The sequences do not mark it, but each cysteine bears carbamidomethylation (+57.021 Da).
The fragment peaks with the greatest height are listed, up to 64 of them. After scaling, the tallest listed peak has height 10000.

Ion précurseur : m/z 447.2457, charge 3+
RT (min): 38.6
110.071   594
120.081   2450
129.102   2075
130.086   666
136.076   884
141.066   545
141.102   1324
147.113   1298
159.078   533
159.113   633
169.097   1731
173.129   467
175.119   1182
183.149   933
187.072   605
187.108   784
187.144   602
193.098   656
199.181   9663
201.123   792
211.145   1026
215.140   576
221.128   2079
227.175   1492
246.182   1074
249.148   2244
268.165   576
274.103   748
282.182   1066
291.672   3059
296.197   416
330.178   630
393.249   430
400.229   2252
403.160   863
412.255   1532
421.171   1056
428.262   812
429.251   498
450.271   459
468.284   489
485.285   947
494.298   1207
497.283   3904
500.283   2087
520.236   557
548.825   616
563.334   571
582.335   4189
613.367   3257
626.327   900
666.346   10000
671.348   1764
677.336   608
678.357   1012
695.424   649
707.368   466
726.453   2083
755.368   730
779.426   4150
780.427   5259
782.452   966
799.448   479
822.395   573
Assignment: VSVISVEEPPQR
Confidence in the match: firm
Molecular formula: C58H98N16O20 | Calculated monoisotopic mass: 1338.7143 Da | Source protein: Electron transfer flavoprotein subunit beta (Etfb, Q9DCW4) | Location: 222-233 | Taxon: Mus musculus
Marked peaks: 497.283: y4; 400.229: y3; 249.148: y4^2; 169.097: b2-H2O; 175.119: y1; 626.327: y5; 187.108: b2; 755.368: y6; 159.113: a2; 268.165: b3-H2O; 468.284: b5-H2O

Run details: The material is from Mus musculus. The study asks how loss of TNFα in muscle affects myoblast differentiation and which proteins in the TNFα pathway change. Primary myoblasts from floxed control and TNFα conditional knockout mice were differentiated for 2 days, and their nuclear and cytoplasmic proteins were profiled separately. Conditions of this sample: material: primary myoblasts; genotype: floxed control (Tnf flox); time: 2 days differentiation; extract: cytoplasmic protein fraction. Protease for the digest: trypsin. Spectra were recorded on Orbitrap Exploris 480 using HCD fragmentation.